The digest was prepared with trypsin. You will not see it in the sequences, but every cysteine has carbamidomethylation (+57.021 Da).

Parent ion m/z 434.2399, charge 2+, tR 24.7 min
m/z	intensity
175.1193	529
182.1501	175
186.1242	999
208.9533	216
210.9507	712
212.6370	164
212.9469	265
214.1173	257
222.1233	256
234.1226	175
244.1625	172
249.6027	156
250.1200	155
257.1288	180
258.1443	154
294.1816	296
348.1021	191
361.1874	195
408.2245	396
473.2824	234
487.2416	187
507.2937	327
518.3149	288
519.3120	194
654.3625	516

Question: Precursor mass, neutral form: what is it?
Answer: Mass (neutral) 866.465 Da, computed as (m/z − 1.00728) × 2.

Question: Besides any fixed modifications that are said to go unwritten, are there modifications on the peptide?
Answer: No reportable modification.

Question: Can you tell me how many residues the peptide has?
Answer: Residues: 7.

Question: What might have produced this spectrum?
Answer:
#1 NVFVNFK, probability 0.95

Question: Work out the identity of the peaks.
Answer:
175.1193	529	none
182.1501	175	none
186.1242	999	a2
208.9533	216	none
210.9507	712	none
212.6370	164	none
212.9469	265	none
214.1173	257	b2
222.1233	256	none
234.1226	175	none
244.1625	172	none
249.6027	156	none
250.1200	155	none
257.1288	180	none
258.1443	154	none
294.1816	296	y2
348.1021	191	none
361.1874	195	b3
408.2245	396	y3
473.2824	234	none
487.2416	187	none
507.2937	327	y4
518.3149	288	none
519.3120	194	none
654.3625	516	y5